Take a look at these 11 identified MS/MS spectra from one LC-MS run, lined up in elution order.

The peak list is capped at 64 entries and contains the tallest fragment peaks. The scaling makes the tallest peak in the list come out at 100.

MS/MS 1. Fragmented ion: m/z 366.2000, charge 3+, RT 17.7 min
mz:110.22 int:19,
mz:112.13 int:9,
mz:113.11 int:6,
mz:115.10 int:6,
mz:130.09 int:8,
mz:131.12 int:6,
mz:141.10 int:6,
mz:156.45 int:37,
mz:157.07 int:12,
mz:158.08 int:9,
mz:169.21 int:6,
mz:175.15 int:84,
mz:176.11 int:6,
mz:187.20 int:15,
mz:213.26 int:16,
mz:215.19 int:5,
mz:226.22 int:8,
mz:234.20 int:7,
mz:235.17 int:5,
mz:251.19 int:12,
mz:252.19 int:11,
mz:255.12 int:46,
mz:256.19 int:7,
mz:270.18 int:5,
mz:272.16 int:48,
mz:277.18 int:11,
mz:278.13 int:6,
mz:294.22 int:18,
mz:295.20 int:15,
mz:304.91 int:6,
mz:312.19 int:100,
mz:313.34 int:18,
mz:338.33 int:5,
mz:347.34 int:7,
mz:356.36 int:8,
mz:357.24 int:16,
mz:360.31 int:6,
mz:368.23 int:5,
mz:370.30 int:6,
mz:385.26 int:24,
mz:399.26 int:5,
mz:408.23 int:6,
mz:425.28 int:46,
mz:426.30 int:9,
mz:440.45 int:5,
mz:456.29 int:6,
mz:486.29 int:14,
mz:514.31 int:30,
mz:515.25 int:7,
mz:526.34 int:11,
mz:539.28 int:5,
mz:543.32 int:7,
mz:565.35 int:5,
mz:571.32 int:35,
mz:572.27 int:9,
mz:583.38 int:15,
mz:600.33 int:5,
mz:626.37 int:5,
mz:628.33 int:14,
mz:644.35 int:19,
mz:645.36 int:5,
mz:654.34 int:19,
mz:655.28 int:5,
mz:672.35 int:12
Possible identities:
- DRIEGTLHR, 99%
PTMs: none; Calculated mass: 1095.5785 Da; Intensity explained: 56%; Precursor neutral mass: 1095.578 Da
Marked peaks:
110.22,H immonium
175.15,y(1)
213.26,y(3)++
272.16,b(2)
277.18,b(5)-H2O++
294.22,y(2)-H2O
312.19,y(2)
368.23,b(3)-NH3
385.26,b(3)
408.23,y(3)-NH3
425.28,y(3)
426.30,y(3) iso1
514.31,b(4)
515.25,b(4) iso1
526.34,y(4)
565.35,y(5)-H2O
571.32,b(5)
572.27,b(5) iso1
583.38,y(5)
654.34,b(6)-H2O
655.28,b(6)-H2O iso1
672.35,b(6)

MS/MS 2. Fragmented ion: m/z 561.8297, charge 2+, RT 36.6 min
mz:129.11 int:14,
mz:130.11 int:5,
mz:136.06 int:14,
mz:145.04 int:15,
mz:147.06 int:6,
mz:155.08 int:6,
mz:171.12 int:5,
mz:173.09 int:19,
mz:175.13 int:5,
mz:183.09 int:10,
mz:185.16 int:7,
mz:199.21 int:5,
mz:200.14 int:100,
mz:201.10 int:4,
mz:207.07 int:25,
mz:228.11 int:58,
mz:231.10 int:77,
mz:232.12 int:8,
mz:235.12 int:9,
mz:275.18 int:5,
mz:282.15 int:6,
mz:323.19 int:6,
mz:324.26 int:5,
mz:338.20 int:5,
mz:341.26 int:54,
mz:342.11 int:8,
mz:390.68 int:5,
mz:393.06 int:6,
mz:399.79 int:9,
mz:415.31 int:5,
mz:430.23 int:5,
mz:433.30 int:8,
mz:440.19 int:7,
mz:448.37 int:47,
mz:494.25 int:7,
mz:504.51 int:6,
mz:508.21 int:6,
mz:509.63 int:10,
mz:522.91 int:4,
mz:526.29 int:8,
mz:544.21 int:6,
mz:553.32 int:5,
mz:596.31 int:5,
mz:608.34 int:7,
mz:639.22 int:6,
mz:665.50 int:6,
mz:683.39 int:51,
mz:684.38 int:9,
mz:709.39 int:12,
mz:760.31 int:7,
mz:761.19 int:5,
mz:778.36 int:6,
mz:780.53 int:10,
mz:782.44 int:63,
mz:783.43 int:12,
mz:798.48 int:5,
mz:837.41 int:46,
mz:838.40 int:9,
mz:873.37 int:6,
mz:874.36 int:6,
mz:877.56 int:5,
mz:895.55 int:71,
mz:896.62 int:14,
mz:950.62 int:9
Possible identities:
- NLLVSYSAKK, 99%
PTMs: none; Calculated mass: 1121.6445 Da; Intensity explained: 56%; Precursor neutral mass: 1121.645 Da
Marked peaks:
129.11,y(1)-H2O
136.06,Y immonium
147.06,y(1)
200.14,a(2)
228.11,b(2)
275.18,y(2)
323.19,b(3)-H2O
341.26,b(3)
415.31,y(4)-H2O
433.30,y(4)
448.37,y(8)++
596.31,y(5)
683.39,y(6)
684.38,y(6) iso1
760.31,b(7)-NH3
782.44,y(7)
783.43,y(7) iso1
877.56,y(8)-H2O
895.55,y(8)
896.62,y(8) iso1

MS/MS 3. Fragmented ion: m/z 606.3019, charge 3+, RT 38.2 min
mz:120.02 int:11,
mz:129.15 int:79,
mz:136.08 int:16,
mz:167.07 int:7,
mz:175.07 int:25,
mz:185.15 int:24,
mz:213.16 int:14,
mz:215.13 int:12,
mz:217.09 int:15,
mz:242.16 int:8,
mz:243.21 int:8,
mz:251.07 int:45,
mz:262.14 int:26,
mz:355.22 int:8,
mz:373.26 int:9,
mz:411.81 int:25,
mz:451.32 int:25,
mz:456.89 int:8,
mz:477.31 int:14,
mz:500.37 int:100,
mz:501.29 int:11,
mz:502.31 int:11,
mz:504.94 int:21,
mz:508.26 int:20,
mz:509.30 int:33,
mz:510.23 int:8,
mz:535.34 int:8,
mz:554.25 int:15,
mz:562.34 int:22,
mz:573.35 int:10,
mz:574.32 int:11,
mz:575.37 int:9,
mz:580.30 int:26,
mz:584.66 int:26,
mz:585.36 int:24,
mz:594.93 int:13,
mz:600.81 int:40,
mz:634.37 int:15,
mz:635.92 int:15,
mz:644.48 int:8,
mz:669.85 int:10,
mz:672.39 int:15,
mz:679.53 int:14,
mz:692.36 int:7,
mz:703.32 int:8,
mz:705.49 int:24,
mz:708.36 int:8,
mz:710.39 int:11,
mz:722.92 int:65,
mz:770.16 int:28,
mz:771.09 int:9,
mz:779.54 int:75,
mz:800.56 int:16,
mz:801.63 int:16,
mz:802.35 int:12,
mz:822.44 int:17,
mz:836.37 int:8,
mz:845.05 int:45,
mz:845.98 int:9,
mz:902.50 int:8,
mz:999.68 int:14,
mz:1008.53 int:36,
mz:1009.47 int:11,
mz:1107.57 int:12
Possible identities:
- KMISSYVGENKEFER, 99%
PTMs: none; Calculated mass: 1815.8825 Da; Intensity explained: 41%; Precursor neutral mass: 1815.884 Da
Marked peaks:
120.02,F immonium
136.08,Y immonium
175.07,y(1)
242.16,b(2)-H2O
355.22,b(3)-H2O
373.26,b(3)
411.81,y(6)++
451.32,y(3)
504.94,y(8)++
554.25,y(9)++
562.34,y(4)-H2O
580.30,y(4)
635.92,y(10)++
679.53,y(11)++
692.36,b(6)-H2O
708.36,y(5)
710.39,b(6)
722.92,y(12)++
779.54,y(13)++
822.44,y(6)
845.05,y(14)++
1008.53,y(8)
1009.47,y(8) iso1
1107.57,y(9)

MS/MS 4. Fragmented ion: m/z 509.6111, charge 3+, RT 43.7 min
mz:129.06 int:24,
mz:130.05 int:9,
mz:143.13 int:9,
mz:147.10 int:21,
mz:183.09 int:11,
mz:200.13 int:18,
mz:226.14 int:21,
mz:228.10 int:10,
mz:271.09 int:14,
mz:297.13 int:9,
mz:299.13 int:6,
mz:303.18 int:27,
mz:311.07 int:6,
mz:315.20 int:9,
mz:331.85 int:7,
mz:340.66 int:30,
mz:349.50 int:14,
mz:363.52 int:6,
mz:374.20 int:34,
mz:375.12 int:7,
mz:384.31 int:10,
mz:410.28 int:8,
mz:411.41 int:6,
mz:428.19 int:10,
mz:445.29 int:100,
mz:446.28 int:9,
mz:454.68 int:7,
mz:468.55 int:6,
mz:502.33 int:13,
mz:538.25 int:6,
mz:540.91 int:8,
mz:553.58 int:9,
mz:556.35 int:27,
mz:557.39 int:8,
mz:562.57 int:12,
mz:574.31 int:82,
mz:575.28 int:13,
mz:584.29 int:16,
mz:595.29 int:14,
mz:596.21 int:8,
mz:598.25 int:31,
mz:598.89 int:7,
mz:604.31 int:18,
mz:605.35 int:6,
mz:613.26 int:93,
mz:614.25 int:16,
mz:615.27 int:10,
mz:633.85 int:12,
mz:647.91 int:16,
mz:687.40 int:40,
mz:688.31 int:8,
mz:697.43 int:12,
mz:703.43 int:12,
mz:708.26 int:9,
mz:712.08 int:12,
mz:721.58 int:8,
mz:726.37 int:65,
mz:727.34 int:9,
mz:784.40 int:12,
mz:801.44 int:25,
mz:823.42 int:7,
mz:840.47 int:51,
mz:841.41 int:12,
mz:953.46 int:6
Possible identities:
- KPNTDGLNLEAAGVK, 99%
PTMs: none; Calculated mass: 1525.8100 Da; Intensity explained: 64%; Precursor neutral mass: 1525.811 Da
Marked peaks:
129.06,y(1)-H2O
147.10,y(1)
226.14,b(2)
303.18,y(3)
374.20,y(4)
375.12,y(4) iso1
428.19,y(5)-NH3
445.29,y(5)
446.28,y(5) iso1
538.25,b(5)-H2O
556.35,b(5) or y(6)-H2O
574.31,y(6)
575.28,y(6) iso1
595.29,b(6)-H2O
613.26,b(6)
614.25,b(6) iso1
687.40,y(7)
688.31,y(7) iso1
726.37,b(7)
727.34,b(7) iso1
784.40,y(8)-NH3
801.44,y(8)
823.42,b(8)-NH3
840.47,b(8)
841.41,b(8) iso1
953.46,b(9)

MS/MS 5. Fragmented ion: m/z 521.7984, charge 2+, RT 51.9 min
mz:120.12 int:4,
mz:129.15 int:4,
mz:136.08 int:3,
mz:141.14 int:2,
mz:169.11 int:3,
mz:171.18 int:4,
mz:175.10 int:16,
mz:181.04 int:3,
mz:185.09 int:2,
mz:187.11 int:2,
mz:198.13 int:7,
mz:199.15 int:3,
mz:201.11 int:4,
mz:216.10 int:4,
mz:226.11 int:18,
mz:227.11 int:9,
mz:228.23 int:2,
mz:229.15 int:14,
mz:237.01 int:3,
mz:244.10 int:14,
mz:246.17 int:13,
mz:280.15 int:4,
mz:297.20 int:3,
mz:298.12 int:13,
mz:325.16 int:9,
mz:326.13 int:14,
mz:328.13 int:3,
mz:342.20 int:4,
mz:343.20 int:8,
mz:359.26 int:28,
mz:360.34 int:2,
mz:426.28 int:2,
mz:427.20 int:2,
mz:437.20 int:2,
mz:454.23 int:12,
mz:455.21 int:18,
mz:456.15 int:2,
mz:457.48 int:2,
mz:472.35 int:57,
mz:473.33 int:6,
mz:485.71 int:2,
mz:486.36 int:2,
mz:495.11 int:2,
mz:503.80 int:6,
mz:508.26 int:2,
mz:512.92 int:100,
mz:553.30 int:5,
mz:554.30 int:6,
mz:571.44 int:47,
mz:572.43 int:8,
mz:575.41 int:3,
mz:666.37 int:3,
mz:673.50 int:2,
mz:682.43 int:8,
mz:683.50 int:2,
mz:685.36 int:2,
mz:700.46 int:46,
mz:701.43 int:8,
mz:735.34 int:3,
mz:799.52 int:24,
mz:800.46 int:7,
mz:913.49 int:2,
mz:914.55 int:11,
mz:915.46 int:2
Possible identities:
- QDVEVILAR, 99%
PTMs: none; Calculated mass: 1041.5819 Da; Intensity explained: 80%; Precursor neutral mass: 1041.582 Da
Marked peaks:
175.10,y(1)
216.10,a(2)
226.11,b(2)-H2O
229.15,y(2)-NH3
244.10,b(2)
246.17,y(2)
325.16,b(3)-H2O
326.13,b(3)-NH3
343.20,b(3)
359.26,y(3)
360.34,y(3) iso1
454.23,b(4)-H2O
455.21,b(4)-NH3
456.15,b(4)-NH3 iso1
472.35,y(4)
473.33,y(4) iso1
512.92,p-H2O++
553.30,b(5)-H2O
571.44,y(5)
572.43,y(5) iso1
666.37,b(6)-H2O
682.43,y(6)-H2O
700.46,y(6)
701.43,y(6) iso1
799.52,y(7)
800.46,y(7) iso1
914.55,y(8)
915.46,y(8) iso1

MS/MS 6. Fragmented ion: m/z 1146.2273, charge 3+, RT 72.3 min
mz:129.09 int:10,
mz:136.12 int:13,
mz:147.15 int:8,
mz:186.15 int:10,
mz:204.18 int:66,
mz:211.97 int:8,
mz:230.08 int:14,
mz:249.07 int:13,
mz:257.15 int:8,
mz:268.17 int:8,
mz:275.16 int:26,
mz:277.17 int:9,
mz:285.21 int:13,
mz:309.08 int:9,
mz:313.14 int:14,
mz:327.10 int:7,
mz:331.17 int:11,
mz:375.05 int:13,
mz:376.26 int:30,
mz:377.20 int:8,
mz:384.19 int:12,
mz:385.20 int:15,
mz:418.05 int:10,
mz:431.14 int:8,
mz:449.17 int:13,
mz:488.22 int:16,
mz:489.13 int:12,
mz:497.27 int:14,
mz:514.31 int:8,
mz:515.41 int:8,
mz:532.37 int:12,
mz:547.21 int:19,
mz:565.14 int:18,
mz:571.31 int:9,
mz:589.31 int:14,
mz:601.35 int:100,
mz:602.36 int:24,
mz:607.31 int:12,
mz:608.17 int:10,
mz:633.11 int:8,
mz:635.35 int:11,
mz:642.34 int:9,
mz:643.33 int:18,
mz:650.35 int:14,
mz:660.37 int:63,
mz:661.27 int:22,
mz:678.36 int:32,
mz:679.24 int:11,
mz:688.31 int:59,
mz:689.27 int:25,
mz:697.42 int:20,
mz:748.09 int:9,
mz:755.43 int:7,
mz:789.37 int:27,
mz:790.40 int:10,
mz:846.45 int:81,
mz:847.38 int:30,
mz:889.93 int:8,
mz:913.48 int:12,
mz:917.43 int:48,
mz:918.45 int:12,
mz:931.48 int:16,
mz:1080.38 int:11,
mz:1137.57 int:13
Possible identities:
- LYTQTAPGVYAFSGTTAAQGVGASGYAGTSPQTAGK, 90%
PTMs: none; Calculated mass: 3435.6583 Da; Intensity explained: 68%; Precursor neutral mass: 3435.660 Da
Marked peaks:
129.09,y(1)-H2O
136.12,Y immonium
147.15,y(1)
186.15,y(2)-H2O
204.18,y(2)
249.07,a(2)
257.15,y(3)-H2O
275.16,y(3)
277.17,b(2)
376.26,y(4)
377.20,y(4) iso1
488.22,b(4)-H2O
589.31,b(5)-H2O
601.35,y(6)
602.36,y(6) iso1
607.31,b(5)
650.35,a(6)
660.37,b(6)-H2O
678.36,b(6)
679.24,b(6) iso1
688.31,y(7)
689.27,y(7) iso1
789.37,y(8)
790.40,y(8) iso1
846.45,y(9)
847.38,y(9) iso1
889.93,y(20)++
913.48,b(9)-H2O
917.43,y(10)
918.45,y(10) iso1
931.48,b(9)
1137.57,y(12)

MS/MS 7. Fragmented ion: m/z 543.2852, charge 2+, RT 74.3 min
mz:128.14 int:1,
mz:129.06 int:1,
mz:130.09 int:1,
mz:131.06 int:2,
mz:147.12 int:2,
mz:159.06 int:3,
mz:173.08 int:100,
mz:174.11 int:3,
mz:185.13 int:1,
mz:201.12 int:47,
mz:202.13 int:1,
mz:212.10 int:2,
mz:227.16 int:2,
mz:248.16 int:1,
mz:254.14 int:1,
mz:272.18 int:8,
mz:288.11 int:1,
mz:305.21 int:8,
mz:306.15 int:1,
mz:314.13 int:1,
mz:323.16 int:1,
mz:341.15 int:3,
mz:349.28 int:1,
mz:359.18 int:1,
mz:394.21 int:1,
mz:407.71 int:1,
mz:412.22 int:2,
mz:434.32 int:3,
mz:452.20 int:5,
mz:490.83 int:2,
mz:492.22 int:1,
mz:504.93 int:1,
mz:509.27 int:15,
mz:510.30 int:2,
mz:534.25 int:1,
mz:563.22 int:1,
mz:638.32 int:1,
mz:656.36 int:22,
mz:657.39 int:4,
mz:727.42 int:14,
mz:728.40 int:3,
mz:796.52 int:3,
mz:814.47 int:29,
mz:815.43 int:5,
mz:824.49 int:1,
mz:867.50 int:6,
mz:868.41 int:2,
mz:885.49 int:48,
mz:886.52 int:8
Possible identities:
- SLASAFGFGTK, 99%
PTMs: none; Calculated mass: 1084.5553 Da; Intensity explained: 88%; Precursor neutral mass: 1084.556 Da
Marked peaks:
173.08,a(2)
201.12,b(2)
272.18,b(3)
305.21,y(3)
341.15,b(4)-H2O
412.22,b(5)-H2O
452.20,y(4)
490.83,y(10)-H2O++
509.27,y(5)
510.30,y(5) iso1
656.36,y(6)
657.39,y(6) iso1
727.42,y(7)
728.40,y(7) iso1
796.52,y(8)-H2O
814.47,y(8)
815.43,y(8) iso1
867.50,y(9)-H2O
885.49,y(9)
886.52,y(9) iso1

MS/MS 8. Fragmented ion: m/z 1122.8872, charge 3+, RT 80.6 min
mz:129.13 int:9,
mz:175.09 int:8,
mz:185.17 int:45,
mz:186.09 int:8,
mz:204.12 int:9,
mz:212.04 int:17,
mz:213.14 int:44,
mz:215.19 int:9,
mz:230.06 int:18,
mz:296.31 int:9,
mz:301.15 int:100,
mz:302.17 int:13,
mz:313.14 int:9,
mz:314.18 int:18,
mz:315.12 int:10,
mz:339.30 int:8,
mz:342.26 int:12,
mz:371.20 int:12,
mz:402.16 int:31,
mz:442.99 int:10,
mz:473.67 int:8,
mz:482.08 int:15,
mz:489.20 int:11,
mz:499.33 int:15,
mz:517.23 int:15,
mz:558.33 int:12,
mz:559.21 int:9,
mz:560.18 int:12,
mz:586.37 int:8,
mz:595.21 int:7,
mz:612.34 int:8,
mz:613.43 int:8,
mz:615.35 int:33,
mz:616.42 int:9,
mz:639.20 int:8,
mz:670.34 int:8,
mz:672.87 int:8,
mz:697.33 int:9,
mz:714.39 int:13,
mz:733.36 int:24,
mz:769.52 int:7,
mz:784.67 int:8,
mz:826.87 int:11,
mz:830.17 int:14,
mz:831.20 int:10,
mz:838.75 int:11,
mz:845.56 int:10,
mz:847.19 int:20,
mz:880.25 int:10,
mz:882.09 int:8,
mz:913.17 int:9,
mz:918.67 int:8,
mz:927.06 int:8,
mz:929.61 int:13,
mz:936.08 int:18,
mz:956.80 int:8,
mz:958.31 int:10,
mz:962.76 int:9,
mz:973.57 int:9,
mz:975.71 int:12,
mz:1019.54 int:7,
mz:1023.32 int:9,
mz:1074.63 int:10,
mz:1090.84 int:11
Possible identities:
- VITQGMTGETGTFHTQQALAYGTQMVGGVTPGK, 90%
PTMs: none; Calculated mass: 3365.6384 Da; Intensity explained: 45%; Precursor neutral mass: 3365.640 Da
Marked peaks:
129.13,y(1)-H2O
185.17,a(2)
204.12,y(2)
213.14,b(2)
301.15,y(3)
314.18,b(3)
402.16,y(4)
499.33,b(5)
558.33,y(6)
612.34,b(6)-H2O
615.35,y(7)
616.42,y(7) iso1
697.33,y(8)-NH3
714.39,y(8)
845.56,b(16)++ or y(9)
936.08,b(18)-H2O++
973.57,y(10)
1074.63,y(11)

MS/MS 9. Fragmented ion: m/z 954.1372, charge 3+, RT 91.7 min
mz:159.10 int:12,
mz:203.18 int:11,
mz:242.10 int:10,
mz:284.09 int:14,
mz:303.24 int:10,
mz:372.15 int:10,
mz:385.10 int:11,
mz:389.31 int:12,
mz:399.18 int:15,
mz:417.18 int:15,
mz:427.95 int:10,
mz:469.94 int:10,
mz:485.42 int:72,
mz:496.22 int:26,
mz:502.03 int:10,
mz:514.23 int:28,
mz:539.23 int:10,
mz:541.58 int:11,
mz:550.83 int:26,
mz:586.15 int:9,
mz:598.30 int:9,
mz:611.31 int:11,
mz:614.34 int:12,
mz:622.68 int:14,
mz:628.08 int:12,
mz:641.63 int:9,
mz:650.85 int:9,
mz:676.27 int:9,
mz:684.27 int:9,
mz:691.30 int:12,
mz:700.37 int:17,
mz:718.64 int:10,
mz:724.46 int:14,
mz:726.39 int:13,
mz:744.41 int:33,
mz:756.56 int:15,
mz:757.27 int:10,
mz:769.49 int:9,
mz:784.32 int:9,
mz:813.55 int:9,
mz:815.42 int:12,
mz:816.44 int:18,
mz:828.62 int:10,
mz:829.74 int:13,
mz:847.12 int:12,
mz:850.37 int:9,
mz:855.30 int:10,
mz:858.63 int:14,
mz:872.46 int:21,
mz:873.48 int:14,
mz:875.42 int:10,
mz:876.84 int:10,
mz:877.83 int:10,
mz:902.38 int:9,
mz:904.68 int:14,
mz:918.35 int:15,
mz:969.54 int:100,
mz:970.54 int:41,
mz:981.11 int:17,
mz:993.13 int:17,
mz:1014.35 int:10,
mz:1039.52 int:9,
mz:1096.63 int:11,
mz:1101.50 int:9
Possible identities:
- TTDVTGTVELPEGTEMVMPGDNVALGVK, 90%
PTMs: none; Calculated mass: 2859.3882 Da; Intensity explained: 35%; Precursor neutral mass: 2859.390 Da
Marked peaks:
203.18,b(2)
303.24,y(3)
417.18,b(4)
485.42,y(10)++
550.83,y(11)++
676.27,b(7)
700.37,y(7)
815.42,y(8)
872.46,y(9)
873.48,y(9) iso1
969.54,y(10)
970.54,y(10) iso1

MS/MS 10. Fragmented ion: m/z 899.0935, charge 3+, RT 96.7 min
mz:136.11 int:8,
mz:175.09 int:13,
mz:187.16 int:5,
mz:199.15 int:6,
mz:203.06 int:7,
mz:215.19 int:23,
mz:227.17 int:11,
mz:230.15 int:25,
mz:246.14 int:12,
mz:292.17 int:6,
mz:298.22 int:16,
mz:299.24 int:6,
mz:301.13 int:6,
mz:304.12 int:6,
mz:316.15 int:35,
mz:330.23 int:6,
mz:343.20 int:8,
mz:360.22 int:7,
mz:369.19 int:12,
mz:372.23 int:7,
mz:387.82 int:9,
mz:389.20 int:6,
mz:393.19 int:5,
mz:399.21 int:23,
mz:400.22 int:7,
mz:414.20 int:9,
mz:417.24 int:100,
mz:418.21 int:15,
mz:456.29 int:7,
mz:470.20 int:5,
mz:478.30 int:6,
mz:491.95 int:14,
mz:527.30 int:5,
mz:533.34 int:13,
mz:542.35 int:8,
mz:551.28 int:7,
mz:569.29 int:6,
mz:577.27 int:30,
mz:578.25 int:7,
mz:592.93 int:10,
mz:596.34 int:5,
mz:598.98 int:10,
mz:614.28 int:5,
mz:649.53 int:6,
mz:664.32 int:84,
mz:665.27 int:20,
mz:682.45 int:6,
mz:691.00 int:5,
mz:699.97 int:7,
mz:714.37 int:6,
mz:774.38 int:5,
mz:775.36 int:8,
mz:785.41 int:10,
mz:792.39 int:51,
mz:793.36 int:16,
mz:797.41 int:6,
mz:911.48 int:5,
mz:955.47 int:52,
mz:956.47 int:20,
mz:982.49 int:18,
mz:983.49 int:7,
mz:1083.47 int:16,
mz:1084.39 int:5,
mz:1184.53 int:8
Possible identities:
- SDITPEAASILDNAITQYQSC(+57.02)GNAR, 99%
PTMs: carbamidomethylation on C21; Calculated mass: 2694.2555 Da; Intensity explained: 70%; Precursor neutral mass: 2694.259 Da
Marked peaks:
136.11,Y immonium
175.09,y(1)
203.06,b(2)
246.14,y(2)
298.22,b(3)-H2O
316.15,b(3)
343.20,y(3)-NH3
360.22,y(3)
389.20,a(4)
399.21,b(4)-H2O or y(4)-H2O
417.24,y(4) or b(4)
478.30,y(8)++
542.35,y(9)++
577.27,y(5)
578.25,y(5) iso1
592.93,y(10)++
664.32,y(6)
665.27,y(6) iso1
691.00,b(14)-H2O++
699.97,b(14)++
714.37,b(7)
774.38,y(7)-H2O
775.36,y(7)-NH3
785.41,b(8)
792.39,y(7)
793.36,y(7) iso1
955.47,y(8)
956.47,y(8) iso1
982.49,y(18)-H2O++
1083.47,y(9)
1084.39,y(9) iso1
1184.53,y(10)

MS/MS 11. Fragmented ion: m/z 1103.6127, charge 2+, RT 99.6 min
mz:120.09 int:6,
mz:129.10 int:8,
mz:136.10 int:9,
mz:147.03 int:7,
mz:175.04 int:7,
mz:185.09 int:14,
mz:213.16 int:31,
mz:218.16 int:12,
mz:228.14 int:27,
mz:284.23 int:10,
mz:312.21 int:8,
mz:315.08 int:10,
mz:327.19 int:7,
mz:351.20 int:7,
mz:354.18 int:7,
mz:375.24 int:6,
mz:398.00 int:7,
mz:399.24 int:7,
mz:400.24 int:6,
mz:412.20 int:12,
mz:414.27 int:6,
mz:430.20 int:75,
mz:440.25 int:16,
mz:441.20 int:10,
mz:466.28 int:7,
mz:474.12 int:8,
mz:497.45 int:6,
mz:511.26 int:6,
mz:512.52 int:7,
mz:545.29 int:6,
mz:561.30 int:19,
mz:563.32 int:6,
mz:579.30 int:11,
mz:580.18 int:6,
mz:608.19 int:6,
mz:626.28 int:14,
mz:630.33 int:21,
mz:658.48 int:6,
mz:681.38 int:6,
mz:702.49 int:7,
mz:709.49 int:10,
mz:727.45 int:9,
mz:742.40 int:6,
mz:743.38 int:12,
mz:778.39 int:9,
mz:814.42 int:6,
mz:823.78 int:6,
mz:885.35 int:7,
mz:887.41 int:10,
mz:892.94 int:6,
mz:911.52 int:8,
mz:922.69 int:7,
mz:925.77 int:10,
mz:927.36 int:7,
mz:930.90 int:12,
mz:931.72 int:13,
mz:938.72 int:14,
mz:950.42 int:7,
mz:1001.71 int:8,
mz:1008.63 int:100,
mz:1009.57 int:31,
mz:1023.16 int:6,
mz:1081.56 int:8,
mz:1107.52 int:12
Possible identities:
- IVVQWTGTDVVPPAISIPDAK, 99%
PTMs: none; Calculated mass: 2205.2045 Da; Intensity explained: 57%; Precursor neutral mass: 2205.211 Da
Marked peaks:
129.10,y(1)-H2O
147.03,y(1)
185.09,a(2)
213.16,b(2)
218.16,y(2)
284.23,a(3)
312.21,b(3)
315.08,y(3)-H2O
412.20,y(4)-H2O or a(4)
430.20,y(4)
440.25,b(4)
626.28,b(5)
630.33,y(6)
709.49,b(6)-H2O
727.45,b(6)
743.38,y(7)
814.42,y(8)
885.35,b(8)
911.52,y(9)
1008.63,y(10)
1009.57,y(10) iso1
1081.56,b(10)-H2O
1107.52,y(11)

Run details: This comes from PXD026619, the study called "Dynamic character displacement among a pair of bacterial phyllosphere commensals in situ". The study covers Rhizobium sp. Leaf68 and Sphingomonas sp. Leaf257. Cell pellets lysed in urea with sonication, reduced, alkylated, trypsin digested, C18 desalted; analysed by nanoUPLC on Orbitrap Fusion Tribrid, 3% ACN/0.1% FA resolubilization. Enzyme: trypsin. Which instrument and fragmentation? Orbitrap Fusion and HCD. The fragment scans are low resolution (about ±0.5 m/z).